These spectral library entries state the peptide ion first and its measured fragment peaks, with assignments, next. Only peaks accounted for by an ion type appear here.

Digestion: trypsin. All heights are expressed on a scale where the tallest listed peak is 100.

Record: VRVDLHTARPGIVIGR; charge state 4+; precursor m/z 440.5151
110.071 Th / 80 <immonium H>
120.081 Th / 69 <b2-NH3++>
143.117 Th / 42 <int. GI-CO>
158.092 Th / 8 <y1-NH3+>
171.112 Th / 14 <int. GI>
175.118 Th / 34 <y1+>
185.164 Th / 14 <int. IV-CO>
213.159 Th / 9 <int. IV>
223.155 Th / 6 <int. LH-CO>
232.140 Th / 9 <y2+>
239.149 Th / 10 <b2-NH3+>
251.149 Th / 14 <int. LH>
345.223 Th / 17 <y3+>
392.902 Th / 18 <y11+++>
436.012 Th / 21 <p-H2O++++>
436.263 Th / 34 <p-NH3++++>
444.292 Th / 14 <y4+>
469.797 Th / 20 <y9++>
470.270 Th / 98 <b4+>
511.317 Th / 7 <y10-H2O++>
520.321 Th / 100 <y10++>
579.844 Th / 8 <y11-H2O++>
583.354 Th / 32 <b5+>
588.851 Th / 15 <y11++>
711.451 Th / 18 <y7+>
Estimated confidence: confident

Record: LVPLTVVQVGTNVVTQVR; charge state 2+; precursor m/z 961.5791
175.119 Th / 28 <y1+>
183.149 Th / 24 <int. PL-CO>
185.165 Th / 14 <a2+>
197.128 Th / 7 <int. VP>
201.123 Th / 14 <int. TV>
211.144 Th / 32 <int. PL>
213.159 Th / 9 <b2+>
215.139 Th / 7 <int. LT>
228.134 Th / 8 <int. VQ>
274.187 Th / 7 <y2+>
294.180 Th / 35 <int. PLT-H2O>
310.212 Th / 8 <b3+>
312.191 Th / 34 <int. PLT>
327.202 Th / 6 <int. VVQ>
411.259 Th / 35 <int. VPLT>
503.293 Th / 17 <y4+>
506.332 Th / 9 <b5-H2O+>
510.328 Th / 21 <int. PLTVV>
524.345 Th / 7 <b5+>
605.401 Th / 11 <b6-H2O+>
623.411 Th / 9 <b6+>
638.386 Th / 16 <int. PLTVVQ>
815.472 Th / 9 <y7+>
898.504 Th / 8 <y8-H2O+>
916.519 Th / 17 <y8+>
973.540 Th / 100 <y9+>
1072.609 Th / 52 <y10+>
1182.650 Th / 5 <y11-H2O+>
1183.649 Th / 9 <y11-NH3+>
1200.667 Th / 64 <y11+>
1299.736 Th / 61 <y12+>
1398.809 Th / 16 <y13+>
1499.851 Th / 17 <y14+>
Estimated confidence: confident